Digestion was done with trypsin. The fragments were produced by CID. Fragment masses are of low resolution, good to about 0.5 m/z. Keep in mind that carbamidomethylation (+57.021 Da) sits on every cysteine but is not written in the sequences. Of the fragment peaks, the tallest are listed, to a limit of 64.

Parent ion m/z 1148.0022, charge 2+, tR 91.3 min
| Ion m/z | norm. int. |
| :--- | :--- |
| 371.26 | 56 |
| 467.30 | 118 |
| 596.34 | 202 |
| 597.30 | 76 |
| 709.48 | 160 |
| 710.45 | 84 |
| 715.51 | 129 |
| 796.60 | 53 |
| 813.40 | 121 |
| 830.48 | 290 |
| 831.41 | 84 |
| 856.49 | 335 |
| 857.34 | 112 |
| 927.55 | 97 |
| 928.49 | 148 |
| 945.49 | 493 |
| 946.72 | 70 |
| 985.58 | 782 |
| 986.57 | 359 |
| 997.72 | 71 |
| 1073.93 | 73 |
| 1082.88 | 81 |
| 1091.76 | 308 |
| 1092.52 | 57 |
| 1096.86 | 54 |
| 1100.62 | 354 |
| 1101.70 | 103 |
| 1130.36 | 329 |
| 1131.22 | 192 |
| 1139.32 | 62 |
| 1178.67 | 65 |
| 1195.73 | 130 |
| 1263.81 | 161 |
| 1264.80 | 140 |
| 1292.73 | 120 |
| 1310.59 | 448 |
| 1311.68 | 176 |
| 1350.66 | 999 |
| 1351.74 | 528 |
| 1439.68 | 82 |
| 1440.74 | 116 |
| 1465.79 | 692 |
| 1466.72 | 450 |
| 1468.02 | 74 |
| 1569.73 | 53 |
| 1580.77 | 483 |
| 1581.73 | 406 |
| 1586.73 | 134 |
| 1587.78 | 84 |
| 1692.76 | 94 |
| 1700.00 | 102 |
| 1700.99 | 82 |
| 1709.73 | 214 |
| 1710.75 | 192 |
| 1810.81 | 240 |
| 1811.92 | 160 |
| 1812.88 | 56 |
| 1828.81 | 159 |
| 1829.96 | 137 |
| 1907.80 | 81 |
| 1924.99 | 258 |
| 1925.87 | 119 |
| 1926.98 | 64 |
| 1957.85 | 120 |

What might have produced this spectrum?
IKENTEDDSYDEFLEEYR - confident

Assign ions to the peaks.
371.26 b3 | 467.30 y3 or b4-H2O | 596.34 y4 | 597.30 y4 13C | 709.48 y5 | 710.45 y5 13C | 715.51 b6 | 813.40 b7-NH3 | 830.48 b7 | 831.41 b7 13C | 856.49 y6 | 857.34 y6 13C | 927.55 b8-H2O | 928.49 b8-NH3 | 945.49 b8 | 985.58 y7 | 986.57 y7 13C | 1091.76 y17²⁺ | 1100.62 y8 | 1101.70 y8 13C | 1139.32 parent-H2O²⁺ | 1178.67 b10-NH3 | 1195.73 b10 | 1263.81 y9 | 1264.80 y9 13C | 1292.73 b11-H2O | 1310.59 b11 | 1311.68 b11 13C | 1350.66 y10 | 1351.74 y10 13C | 1439.68 b12 | 1465.79 y11 | 1466.72 y11 13C | 1569.73 b13-NH3 | 1580.77 y12 | 1581.73 y12 13C | 1586.73 b13 | 1587.78 b13 13C | 1692.76 y13-NH3 | 1709.73 y13 | 1710.75 y13 13C | 1810.81 y14 | 1811.92 y14 13C | 1828.81 b15 | 1829.96 b15 13C | 1907.80 y15-NH3 | 1924.99 y15 | 1925.87 y15 13C | 1957.85 b16

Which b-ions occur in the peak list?
b3, b6, b7, b8, b10, b11, b12, b13, b15 and b16.

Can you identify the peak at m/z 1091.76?
The peak at m/z 1091.76 comes from y17²⁺, that is, the last 17 residues (KENTEDDSYDEFLEEYR), charge 2+.